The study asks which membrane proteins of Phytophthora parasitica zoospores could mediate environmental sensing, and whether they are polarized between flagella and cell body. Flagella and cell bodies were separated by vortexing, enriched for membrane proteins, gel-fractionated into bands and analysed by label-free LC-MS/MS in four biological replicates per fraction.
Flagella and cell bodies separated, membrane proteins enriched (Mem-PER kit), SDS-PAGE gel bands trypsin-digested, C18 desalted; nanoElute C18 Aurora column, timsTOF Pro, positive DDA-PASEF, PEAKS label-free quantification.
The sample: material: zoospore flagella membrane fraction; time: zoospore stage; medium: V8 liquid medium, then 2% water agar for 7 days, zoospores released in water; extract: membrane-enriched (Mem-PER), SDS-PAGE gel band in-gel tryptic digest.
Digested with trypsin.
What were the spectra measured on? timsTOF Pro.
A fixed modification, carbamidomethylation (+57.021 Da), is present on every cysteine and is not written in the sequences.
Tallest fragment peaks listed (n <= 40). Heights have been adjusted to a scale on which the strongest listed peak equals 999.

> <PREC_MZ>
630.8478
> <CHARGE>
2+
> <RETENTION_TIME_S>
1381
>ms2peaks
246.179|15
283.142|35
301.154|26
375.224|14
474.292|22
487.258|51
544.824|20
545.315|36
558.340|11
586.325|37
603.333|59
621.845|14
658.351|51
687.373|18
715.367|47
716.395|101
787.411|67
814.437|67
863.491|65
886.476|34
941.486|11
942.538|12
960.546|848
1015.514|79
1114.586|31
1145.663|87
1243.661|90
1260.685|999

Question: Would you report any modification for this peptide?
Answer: No modification to report.

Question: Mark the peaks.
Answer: 1260.685 = precursor; 960.546 = y8; 1145.663 = y10; 1015.514 = b9; 787.411 = b7; 863.491 = y7; 603.333 = y5; 658.351 = b6; 487.258 = internal PFIE; 715.367 = internal PFIEVE; 586.325 = internal PFIEV; 283.142 = b3-18; 886.476 = b8; 1114.586 = b10; 301.154 = b3; 474.292 = y4; 544.824 = y9^2+; 246.179 = y2; 375.224 = y3; 621.845 = precursor-18^2+; 942.538 = y8-18

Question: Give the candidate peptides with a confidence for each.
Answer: DGKPFIEVEVK
Match confidence: confident